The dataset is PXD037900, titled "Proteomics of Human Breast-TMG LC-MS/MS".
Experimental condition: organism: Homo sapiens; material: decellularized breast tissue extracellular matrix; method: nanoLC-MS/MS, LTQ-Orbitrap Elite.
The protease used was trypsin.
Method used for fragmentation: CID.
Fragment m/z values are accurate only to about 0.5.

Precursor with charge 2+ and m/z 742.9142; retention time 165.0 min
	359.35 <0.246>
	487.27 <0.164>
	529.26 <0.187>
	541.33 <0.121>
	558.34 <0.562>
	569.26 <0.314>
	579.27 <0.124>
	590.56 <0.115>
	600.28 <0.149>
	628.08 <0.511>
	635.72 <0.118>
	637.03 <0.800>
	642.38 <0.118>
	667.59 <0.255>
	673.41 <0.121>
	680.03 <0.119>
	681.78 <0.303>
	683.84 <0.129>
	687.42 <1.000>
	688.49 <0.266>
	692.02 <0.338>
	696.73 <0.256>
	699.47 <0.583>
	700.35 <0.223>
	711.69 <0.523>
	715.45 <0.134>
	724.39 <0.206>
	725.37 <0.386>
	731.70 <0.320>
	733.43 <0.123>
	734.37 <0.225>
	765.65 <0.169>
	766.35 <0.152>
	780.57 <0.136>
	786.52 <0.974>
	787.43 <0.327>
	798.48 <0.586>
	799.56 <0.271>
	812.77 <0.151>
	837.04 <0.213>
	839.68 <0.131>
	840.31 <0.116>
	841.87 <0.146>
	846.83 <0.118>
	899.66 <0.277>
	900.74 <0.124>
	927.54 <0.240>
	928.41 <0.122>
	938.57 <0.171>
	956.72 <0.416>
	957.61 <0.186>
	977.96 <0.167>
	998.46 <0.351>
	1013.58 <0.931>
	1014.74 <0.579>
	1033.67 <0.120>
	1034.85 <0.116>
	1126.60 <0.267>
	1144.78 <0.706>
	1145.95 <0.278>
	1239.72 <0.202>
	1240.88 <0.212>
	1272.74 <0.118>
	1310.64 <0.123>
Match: VLQMGGLVEAQIAR
Conf.: almost certain
Modified residues: none | Monoisotopic mass: 1483.8181 Da | Precursor error: -2.9 ppm | Explained intensity: 65% | Bond coverage: 12 of 13 | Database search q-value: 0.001 | Neutral mass: 1483.814 Da | Order taken from the database: V1-L2
Fragment ions:
y3 +IAR 359.35
y4 +Q 487.27
y5 +A 558.34
y6 +E 687.42
y7 +V 786.52
y8 +L 899.66
y9 +G 956.72
y10 +G 1013.58
y11 +M 1144.78
y12 +Q 1272.74
y12^2 637.03
b5 529.26
b7 +GL 699.47
b8 +V 798.48
b9 +E 927.54
b10 +A 998.46
b11 +Q 1126.60
b12 +I 1239.72
b13 +A 1310.64
y5-NH3 541.33
y9-H2O 938.57
b6-NH3 569.26
b8-H2O 780.57
y6 13C 688.49
b7 13C 700.35
y7 13C 787.43
b8 13C 799.56
y8 13C 900.74
b9 13C 928.41
y9 13C 957.61
y10 13C 1014.74
y11 13C 1145.95